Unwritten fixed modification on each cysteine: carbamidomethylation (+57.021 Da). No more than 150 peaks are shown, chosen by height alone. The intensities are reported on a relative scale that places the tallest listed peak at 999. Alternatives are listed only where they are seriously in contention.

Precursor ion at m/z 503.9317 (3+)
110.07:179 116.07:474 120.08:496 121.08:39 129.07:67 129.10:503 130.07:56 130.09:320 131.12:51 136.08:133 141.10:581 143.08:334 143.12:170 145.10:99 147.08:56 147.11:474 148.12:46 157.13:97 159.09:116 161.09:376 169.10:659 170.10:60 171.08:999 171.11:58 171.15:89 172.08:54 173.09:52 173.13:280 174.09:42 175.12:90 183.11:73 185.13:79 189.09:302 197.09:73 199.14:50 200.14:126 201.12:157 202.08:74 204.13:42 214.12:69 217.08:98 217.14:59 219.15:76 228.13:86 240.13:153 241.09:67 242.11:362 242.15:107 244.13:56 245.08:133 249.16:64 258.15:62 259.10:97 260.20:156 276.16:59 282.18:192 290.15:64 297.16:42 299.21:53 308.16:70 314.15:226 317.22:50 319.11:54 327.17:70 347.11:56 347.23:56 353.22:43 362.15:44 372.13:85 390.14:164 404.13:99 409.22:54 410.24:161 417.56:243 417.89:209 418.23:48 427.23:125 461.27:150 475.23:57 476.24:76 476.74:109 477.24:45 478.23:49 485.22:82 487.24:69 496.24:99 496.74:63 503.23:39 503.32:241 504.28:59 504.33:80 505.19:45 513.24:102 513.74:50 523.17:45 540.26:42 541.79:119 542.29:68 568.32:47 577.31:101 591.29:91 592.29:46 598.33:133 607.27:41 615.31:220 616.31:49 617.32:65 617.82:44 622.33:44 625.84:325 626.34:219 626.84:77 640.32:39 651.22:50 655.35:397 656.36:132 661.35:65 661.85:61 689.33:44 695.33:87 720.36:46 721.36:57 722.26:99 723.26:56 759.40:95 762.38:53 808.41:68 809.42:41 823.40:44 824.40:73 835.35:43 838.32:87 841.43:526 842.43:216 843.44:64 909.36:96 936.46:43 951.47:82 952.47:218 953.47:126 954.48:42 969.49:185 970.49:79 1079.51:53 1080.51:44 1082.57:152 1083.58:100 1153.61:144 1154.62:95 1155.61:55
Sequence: STAPALQWGHNSLK
Confidence in the match: firm, 99%
PTMs: none
Chemical formula: C67H104N20O20
Monoisotopic mass: 1508.7736 Da
Mass error: -0.2 ppm
Taxon: Dehalobacter restrictus
Measured neutral mass: 1508.773 Da
Stretches of unproven order: S1-T2
Peak labels: 110.07 imm(H) | 129.10 y1-H2O | 130.09 y1-NH3 | 147.11 y1 | 148.12 y1 13C | 159.09 imm(W) | 161.09 a2 | 171.08 b2-H2O | 172.08 b2-H2O 13C | 189.09 b2 | 240.13 internal-APA | 242.11 b3-H2O | 260.20 y2 | 282.18 internal-PAL | 347.23 y3 | 353.22 internal-APAL | 410.24 internal-PALQ | 417.56 y11^3+ | 417.89 y11^3+ 13C | 418.23 y11^3+ 13C2 | 461.27 y4 | 476.24 y8-H2O^2+ | 476.74 y8-NH3^2+ | 477.24 y8-NH3^2+ 13C | 541.79 y9^2+ | 542.29 y9^2+ 13C | 577.31 y10^2+ | 598.33 y5 | 617.32 y11-NH3^2+ | 617.82 y11-NH3^2+ 13C | 625.84 y11^2+ | 626.34 y11^2+ 13C | 626.84 y11^2+ 13C2 | 655.35 y6 | 656.36 y6 13C | 661.35 y12^2+ | 661.85 y12^2+ 13C | 824.40 y7-NH3 | 841.43 y7 | 842.43 y7 13C | 843.44 y7 13C2 | 951.47 y8-H2O | 952.47 y8-NH3 | 953.47 y8-NH3 13C | 954.48 y8-NH3 13C2 | 969.49 y8 | 970.49 y8 13C | 1082.57 y9 | 1083.58 y9 13C | 1153.61 y10 | 1154.62 y10 13C | 1155.61 y10 13C2

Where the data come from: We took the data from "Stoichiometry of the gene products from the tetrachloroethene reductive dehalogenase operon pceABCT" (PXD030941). The sample was obtained from Dehalobacter restrictus. Proteins were subjected to digestion with trypsin. Acquisition details: instrument Orbitrap Exploris 480, fragmentation HCD.